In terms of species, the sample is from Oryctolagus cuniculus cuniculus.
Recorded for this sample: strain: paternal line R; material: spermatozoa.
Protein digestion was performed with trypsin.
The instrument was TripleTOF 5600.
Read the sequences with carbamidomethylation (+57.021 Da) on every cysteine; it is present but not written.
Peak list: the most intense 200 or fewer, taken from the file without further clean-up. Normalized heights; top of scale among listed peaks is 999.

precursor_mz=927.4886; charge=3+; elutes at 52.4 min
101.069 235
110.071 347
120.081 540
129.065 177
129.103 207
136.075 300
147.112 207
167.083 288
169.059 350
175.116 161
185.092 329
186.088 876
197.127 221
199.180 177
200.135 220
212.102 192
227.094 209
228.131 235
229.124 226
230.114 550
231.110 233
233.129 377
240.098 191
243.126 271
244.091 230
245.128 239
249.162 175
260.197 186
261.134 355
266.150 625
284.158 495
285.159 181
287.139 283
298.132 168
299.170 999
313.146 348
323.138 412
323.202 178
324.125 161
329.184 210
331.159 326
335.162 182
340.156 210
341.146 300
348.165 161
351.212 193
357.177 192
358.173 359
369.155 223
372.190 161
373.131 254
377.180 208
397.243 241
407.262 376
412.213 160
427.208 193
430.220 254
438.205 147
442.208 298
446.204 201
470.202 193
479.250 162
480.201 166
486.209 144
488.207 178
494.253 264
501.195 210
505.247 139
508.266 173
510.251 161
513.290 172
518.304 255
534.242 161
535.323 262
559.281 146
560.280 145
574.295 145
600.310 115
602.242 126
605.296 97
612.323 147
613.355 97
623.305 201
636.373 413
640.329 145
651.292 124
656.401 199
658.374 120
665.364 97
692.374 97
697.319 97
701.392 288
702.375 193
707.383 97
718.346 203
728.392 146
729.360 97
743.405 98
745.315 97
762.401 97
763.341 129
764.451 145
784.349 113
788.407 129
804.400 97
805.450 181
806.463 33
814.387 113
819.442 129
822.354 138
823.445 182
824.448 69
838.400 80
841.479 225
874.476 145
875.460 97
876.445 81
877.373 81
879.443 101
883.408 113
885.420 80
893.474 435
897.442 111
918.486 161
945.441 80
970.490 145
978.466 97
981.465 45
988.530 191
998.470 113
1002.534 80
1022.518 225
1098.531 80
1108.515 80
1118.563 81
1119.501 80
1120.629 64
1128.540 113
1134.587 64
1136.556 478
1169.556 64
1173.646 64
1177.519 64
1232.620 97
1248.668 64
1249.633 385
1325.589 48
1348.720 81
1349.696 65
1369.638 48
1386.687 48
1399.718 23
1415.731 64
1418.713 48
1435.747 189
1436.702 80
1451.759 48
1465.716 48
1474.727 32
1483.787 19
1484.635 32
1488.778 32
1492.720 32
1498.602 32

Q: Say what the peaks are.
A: 147.112 [y1 +K], 260.197 [y2 +L], 407.262 [y3 +F], 535.323 [y4 +Q], 636.373 [y5 +T], 893.474 [y7 +EQ], 1022.518 [y8 +E], 1136.556 [y9 +N], 1249.633 [y10 +L], 1348.720 [y11 +V], 1435.747 [y12 +S], 970.490 [y16^2], 1134.587 [y19^2 +TQV], 186.088 [b2 +GQ], 299.170 [b3 +L], 841.479 [b8], 988.530 [b9 +F], 1248.668 [b11 +PY], 129.103 [y1-H2O], 518.304 [y4-NH3], 875.460 [y7-H2O], 876.445 [y7-NH3], 1118.563 [y9-H2O], 1232.620 [y10-NH3], 1418.713 [y12-NH3], 169.059 [b2-NH3], 1415.731 [b13-NH3], 266.150 [int PSV-H2O], 284.158 [int PSV], 329.184 [int TQV], 331.159 [int TTQ], 357.177 [int LNE], 358.173 [int PYP], 377.180 [int TQF], 397.243 [int PSVL], 501.195 [int NEEQ], 505.247 [int FPYP], 640.329 [int PSVLNE], 101.069 [Imm-Q], 120.081 [Imm-F], 136.075 [Imm-Y], 285.159 [int PSV iso1]

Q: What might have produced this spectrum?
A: GQLITTQVFPYPSVLNEEQTQFLK (confident, 99%)

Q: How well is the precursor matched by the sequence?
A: Since the calculated m/z is 927.4884, the error works out to +0.3 ppm.

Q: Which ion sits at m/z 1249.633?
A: For m/z 1249.633, the assignment is y10: the last 10 residues (LNEEQTQFLK), charge 1+.

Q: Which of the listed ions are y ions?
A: y1, y2, y3, y4, y5, y7, y8, y9, y10, y11, y12, y16 and y19.